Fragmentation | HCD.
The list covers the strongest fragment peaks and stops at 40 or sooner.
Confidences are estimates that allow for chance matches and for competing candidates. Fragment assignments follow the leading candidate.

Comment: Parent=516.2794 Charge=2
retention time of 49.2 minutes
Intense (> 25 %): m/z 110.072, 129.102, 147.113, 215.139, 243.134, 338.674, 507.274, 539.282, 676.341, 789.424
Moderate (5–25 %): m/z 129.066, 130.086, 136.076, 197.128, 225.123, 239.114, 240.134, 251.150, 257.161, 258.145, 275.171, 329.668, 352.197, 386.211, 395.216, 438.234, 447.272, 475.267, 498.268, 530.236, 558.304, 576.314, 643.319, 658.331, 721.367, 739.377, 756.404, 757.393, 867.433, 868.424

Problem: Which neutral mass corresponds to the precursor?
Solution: The neutral mass is 1030.544 Da, from (m/z − 1.00728) × 2.

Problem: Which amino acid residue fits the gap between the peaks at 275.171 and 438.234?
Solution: The observed gap, 163.063, agrees with the residue mass of tyrosine (Y), 163.063.

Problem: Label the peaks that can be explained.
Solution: 147.113 y1+ +K; 275.171 y2+ +Q; 438.234 y3+ +Y; 539.282 y4+ +T; 676.341 y5+ +H; 338.674 y5++; 789.424 y6+ +L; 395.216 y6++; 243.134 b2+ +EI; 757.393 b6+; 129.102 y1-H2O+; 130.086 y1-NH3+; 257.161 y2-H2O+; 258.145 y2-NH3+; 658.331 y5-H2O+; 329.668 y5-H2O++; 386.211 y6-H2O++; 225.123 b2-H2O+; 475.267 b4-H2O+; 576.314 b5-H2O+; 739.377 b6-H2O+; 867.433 b7-H2O+; 868.424 b7-NH3+; 215.139 a2+; 507.274 precursor-H2O++; 239.114 HT internal; 251.150 LH internal; 352.197 LHT internal; 530.236 HTYQ internal; 110.072 imm H; 136.076 imm Y

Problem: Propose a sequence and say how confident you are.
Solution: EILHTYQK
Confidence in the match: confident, 99%
Other possibilities: n/a

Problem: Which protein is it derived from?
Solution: Paired amphipathic helix protein Sin3a (SIN3A, Q96ST3), residues 330 to 337; number of other genes with the same peptide: 1.

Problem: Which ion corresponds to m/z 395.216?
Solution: Peak m/z 395.216 -> y6++: the last 6 residues (LHTYQK), charge 2+.

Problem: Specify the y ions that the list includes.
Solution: y1, y2, y3, y4, y5 and y6.

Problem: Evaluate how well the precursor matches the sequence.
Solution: Calculation gives m/z 516.2796, hence an error of -0.5 ppm.